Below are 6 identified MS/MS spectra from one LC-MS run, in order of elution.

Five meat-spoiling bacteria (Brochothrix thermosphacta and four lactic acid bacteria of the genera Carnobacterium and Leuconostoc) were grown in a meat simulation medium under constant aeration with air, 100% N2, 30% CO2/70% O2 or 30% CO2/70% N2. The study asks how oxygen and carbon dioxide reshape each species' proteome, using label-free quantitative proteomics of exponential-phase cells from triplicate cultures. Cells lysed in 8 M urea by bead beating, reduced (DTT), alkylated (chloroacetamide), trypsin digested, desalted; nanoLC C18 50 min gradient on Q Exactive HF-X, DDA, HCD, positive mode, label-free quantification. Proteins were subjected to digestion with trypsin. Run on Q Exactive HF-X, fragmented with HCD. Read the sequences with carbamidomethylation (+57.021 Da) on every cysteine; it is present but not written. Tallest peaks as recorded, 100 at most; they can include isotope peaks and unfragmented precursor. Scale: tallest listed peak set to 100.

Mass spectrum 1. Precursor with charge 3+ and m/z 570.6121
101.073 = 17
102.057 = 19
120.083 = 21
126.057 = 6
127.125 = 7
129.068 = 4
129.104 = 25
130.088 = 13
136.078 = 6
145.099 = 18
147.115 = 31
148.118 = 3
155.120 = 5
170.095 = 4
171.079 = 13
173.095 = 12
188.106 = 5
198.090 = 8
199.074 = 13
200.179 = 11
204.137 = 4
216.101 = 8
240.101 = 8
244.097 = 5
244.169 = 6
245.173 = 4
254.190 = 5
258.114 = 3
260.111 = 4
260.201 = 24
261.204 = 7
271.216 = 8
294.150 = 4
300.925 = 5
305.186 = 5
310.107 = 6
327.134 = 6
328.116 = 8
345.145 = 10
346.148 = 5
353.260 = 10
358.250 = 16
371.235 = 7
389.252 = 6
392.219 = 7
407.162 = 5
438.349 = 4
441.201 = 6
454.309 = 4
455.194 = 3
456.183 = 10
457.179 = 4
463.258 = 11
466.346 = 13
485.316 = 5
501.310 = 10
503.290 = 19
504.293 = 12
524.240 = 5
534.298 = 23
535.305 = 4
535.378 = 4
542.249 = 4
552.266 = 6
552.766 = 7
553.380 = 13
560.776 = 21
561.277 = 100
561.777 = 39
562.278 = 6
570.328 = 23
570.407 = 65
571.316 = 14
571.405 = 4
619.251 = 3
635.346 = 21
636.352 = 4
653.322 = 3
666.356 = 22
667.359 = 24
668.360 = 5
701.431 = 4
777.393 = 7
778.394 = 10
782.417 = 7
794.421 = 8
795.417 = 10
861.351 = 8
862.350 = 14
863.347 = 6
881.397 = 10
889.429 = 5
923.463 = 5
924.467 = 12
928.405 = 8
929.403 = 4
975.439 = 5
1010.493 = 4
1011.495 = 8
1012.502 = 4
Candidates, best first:
1) TATMHGNTNFTAASTGK (0.99)
Share of listed intensity explained: 22%; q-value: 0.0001; Stretches of unproven order: T1-A2, T3-M4, G6-N9
Assigned peaks: 120.083: F immonium, 129.104: y1-H2O, 130.088: y1-NH3, 145.099: a2, 147.115: y1, 148.118: y1 M+1, 173.095: b2, 204.137: y2, 305.186: y3, 392.219: y4, 441.201: int ATMH, 463.258: y5, 524.240: b5-H2O, 534.298: y6, 535.305: y6 M+1, 542.249: b5, 635.346: y7, 636.352: y7 M+1, 653.322: y13++, 782.417: y8, 928.405: b9, 929.403: b9 M+1
Probable co-eluting peptide: QSEQYNELK (2+), giving 216.101: b2, 260.201: y2, 345.145: b3, 503.290: y4, 666.356: y5, 794.421: y6, 923.463: y7, 1010.493: y8

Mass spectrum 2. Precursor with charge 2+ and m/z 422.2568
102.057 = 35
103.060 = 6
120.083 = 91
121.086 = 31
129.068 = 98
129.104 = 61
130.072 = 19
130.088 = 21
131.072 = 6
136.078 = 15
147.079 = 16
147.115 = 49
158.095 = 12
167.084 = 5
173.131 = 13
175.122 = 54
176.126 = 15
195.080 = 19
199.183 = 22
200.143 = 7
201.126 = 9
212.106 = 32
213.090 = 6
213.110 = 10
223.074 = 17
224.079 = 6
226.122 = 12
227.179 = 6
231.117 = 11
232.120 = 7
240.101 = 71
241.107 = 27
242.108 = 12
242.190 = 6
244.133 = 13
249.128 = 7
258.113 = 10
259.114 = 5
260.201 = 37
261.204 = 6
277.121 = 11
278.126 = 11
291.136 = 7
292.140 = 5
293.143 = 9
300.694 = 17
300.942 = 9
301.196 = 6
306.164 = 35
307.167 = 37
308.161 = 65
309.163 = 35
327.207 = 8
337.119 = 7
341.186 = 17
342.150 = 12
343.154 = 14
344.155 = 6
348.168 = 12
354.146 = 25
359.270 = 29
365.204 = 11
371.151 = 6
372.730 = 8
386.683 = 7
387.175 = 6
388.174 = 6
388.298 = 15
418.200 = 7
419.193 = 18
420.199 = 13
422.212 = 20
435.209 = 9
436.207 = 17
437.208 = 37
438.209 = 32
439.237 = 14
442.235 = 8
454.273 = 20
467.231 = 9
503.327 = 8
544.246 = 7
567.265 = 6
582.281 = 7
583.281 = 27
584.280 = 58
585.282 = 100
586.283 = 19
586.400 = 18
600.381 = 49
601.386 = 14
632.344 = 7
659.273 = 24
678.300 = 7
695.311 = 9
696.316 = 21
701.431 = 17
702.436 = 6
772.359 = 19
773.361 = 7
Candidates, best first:
1) EQNIVIK (0.99)
Share of listed intensity explained: 21%; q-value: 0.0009; Taxon: Brochothrix thermosphacta; Stretches of unproven order: E1-Q2, N3-I4
Assigned peaks: 102.057: a1, 103.060: a1 M+1, 129.104: y1-H2O, 130.088: y1-NH3, 147.115: y1, 240.101: b2-H2O, 241.107: b2-H2O M+1, 242.190: y2-H2O, 258.113: b2, 260.201: y2, 261.204: y2 M+1, 354.146: b3-H2O, 359.270: y3, 467.231: b4-H2O, 586.400: y5

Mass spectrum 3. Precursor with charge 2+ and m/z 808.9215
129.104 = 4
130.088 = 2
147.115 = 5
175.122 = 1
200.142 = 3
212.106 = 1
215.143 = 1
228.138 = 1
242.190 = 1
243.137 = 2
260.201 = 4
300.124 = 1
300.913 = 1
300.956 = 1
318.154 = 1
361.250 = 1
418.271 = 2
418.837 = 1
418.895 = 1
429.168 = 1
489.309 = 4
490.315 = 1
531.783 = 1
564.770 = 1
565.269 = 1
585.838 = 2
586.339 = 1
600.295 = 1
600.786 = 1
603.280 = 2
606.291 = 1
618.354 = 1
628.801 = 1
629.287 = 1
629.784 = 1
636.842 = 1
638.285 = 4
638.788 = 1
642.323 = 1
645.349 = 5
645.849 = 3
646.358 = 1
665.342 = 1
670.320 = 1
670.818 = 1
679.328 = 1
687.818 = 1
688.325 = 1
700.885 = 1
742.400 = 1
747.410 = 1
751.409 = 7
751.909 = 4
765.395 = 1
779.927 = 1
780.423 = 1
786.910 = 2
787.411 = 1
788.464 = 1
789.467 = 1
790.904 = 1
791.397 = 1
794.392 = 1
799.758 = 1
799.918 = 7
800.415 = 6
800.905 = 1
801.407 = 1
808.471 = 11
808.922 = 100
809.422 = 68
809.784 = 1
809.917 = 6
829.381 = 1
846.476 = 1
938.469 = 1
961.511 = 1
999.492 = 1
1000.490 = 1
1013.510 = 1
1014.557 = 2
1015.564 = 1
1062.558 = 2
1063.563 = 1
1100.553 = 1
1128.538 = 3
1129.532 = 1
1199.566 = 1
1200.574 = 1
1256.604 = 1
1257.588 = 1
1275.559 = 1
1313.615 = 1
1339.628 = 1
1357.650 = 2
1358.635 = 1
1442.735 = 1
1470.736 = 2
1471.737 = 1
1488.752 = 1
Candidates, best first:
1) DTTERPEGIEAGTLK (0.99)
Share of listed intensity explained: 81%; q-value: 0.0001; Stretches of unproven order: T3-E4, P6-E7, G8-I9
Assigned peaks: 129.104: y1-H2O, 130.088: y1-NH3, 147.115: y1, 215.143: int TL, 242.190: y2-H2O, 243.137: int IE, 260.201: y2, 300.124: b3-H2O, 361.250: y3, 418.271: y4, 429.168: b4-H2O, 489.309: y5, 490.315: y5 M+1, 564.770: b10++, 565.269: b10++ M+1, 585.838: y11++, 586.339: y11++ M+1, 600.295: b11++, 603.280: b5, 618.354: y6, 628.801: b12++, 670.320: b13-H2O++, 670.818: b13-H2O++ M+1, 679.328: b13++, 700.885: y13++, 742.400: y14-H2O++, 751.409: y14++, 751.909: y14++ M+1, 788.464: y8, 789.467: y8 M+1, 799.918: parent-H2O++, 800.415: parent-H2O++ M+1, 808.922: parent++, 809.422: parent++ M+1, 809.917: parent++ M+2, 829.381: b7, 999.492: b9, 1000.490: b9 M+1, 1014.557: y10, 1015.564: y10 M+1, 1128.538: b10, 1129.532: b10 M+1, 1199.566: b11, 1200.574: b11 M+1, 1256.604: b12, 1339.628: b13-H2O, 1357.650: b13, 1442.735: a14, 1470.736: b14, 1471.737: b14 M+1

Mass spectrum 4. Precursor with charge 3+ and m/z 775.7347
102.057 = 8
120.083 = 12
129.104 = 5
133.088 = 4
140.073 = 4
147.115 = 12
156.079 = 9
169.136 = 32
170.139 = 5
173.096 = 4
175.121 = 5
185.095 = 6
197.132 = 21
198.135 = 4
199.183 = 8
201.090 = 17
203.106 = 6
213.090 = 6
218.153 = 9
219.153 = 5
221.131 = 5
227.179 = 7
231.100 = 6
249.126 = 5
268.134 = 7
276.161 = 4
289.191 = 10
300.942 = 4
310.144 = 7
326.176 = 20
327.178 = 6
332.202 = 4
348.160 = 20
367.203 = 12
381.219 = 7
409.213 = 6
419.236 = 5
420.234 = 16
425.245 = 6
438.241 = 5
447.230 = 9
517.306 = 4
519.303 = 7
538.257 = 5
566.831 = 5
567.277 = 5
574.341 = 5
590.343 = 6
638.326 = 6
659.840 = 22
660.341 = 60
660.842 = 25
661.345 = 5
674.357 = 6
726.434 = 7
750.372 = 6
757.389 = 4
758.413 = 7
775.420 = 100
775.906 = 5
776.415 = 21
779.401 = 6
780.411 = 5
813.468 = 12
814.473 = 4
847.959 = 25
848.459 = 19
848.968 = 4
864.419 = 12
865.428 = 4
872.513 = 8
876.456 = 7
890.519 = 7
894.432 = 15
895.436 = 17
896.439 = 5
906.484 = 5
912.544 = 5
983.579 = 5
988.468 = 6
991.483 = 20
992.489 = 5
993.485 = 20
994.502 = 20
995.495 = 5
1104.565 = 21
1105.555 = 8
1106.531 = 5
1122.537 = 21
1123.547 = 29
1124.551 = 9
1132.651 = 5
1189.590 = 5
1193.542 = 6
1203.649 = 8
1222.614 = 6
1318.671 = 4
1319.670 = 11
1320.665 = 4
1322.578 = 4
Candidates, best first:
1) ILPHLGASTIEAEENCAVMAAK (0.99)
Share of listed intensity explained: 16%; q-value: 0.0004; Stretches of unproven order: P3-T9, A12-E14
Assigned peaks: 102.057: E immonium, 129.104: y1-H2O, 147.115: y1, 199.183: a2, 218.153: y2, 227.179: b2, 289.191: y3, 420.234: y4, 519.303: y5, 566.831: b11++, 590.343: y6, 750.372: y7, 779.401: b15-H2O++, 864.419: y8, 865.428: y8 M+1, 872.513: b9-H2O, 890.519: b9, 895.436: b17-NH3++, 1132.651: b11, 1193.542: y11, 1322.578: y12
Probable co-eluting peptide: AEFVIDTTGEALER (2+), giving 175.121: y1, 201.090: b2, 348.160: b3, 447.230: b4, 674.357: y6, 876.456: y8, 991.483: y9, 1104.565: y10

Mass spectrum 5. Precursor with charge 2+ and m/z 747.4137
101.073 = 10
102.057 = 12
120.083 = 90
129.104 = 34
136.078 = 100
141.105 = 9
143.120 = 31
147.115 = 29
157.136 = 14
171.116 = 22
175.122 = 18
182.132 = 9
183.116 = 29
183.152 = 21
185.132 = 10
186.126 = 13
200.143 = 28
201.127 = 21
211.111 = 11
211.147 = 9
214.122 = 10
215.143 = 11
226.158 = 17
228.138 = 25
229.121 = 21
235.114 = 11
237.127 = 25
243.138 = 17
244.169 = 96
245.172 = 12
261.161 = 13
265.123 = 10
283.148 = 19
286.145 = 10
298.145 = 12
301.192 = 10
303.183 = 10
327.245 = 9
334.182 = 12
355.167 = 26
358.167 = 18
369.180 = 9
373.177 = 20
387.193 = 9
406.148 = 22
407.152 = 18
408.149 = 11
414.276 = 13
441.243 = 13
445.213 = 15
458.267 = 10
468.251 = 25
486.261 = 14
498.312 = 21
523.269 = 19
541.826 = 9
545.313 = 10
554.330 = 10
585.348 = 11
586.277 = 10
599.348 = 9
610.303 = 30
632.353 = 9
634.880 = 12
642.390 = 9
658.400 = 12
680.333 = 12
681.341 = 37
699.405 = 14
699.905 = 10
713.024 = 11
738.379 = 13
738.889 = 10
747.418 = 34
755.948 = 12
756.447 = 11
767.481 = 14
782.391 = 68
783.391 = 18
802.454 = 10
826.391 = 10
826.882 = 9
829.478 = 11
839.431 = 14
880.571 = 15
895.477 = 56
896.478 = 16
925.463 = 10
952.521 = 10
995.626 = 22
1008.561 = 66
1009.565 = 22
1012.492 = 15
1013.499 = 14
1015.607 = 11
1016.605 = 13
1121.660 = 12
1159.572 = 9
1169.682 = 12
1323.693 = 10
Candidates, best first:
1) AVDSILLTASGGSFR (0.99)
Share of listed intensity explained: 34%; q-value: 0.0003; Taxon: Brochothrix thermosphacta; Stretches of unproven order: A1-V2, G11-F14
Assigned peaks: 120.083: F immonium, 143.120: a2, 171.116: b2, 175.122: y1, 286.145: b3, 355.167: b4-H2O, 373.177: b4, 458.267: a5, 468.251: b5-H2O, 486.261: b5, 523.269: y5, 599.348: b6, 610.303: y6, 681.341: y7, 747.418: parent++, 782.391: y8, 783.391: y8 M+1, 895.477: y9, 896.478: y9 M+1, 1008.561: y10, 1009.565: y10 M+1

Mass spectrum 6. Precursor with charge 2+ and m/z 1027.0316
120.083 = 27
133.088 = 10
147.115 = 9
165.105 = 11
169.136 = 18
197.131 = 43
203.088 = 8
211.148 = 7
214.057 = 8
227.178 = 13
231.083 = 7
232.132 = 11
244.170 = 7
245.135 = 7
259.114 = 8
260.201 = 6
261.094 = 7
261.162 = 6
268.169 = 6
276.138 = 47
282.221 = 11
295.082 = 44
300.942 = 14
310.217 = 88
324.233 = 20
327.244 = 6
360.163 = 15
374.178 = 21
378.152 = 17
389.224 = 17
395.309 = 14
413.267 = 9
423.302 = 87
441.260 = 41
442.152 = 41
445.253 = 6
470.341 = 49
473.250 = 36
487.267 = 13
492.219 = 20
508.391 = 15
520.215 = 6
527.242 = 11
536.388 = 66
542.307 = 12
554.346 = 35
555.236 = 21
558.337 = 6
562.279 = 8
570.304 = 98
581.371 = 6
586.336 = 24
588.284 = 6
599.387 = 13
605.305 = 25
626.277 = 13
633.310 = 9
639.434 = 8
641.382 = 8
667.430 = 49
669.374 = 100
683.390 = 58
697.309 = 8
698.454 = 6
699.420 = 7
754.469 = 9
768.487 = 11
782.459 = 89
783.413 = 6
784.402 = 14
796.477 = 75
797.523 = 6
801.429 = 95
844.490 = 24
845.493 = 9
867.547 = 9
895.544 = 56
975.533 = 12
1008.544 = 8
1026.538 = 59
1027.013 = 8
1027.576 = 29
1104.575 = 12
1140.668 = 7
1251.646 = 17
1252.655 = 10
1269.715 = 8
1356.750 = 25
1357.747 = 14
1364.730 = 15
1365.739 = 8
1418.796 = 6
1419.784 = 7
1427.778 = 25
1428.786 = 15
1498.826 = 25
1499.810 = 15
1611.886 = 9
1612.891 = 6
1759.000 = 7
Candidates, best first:
1) M[+15.9949]M[+15.9949]FLAASEDLDVVEPLIK (0.99)
Share of listed intensity explained: 19%; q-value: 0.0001; Taxon: Brochothrix thermosphacta; Stretches of unproven order: D9-D11, P15-L16
Assigned peaks: 120.083: F immonium, 147.115: y1, 231.083: b2-CH4SO, 260.201: y2, 295.082: b2, 378.152: b3-CH4SO, 442.152: b3, 470.341: y4, 527.242: a4, 555.236: b4, 562.279: b5-CH4SO, 581.371: y5-H2O, 599.387: y5, 626.277: b5, 697.309: b6, 698.454: y6, 797.523: y7, 1140.668: y10, 1269.715: y11, 1356.750: y12, 1357.747: y12 M+1, 1427.778: y13, 1428.786: y13 M+1, 1498.826: y14, 1759.000: y16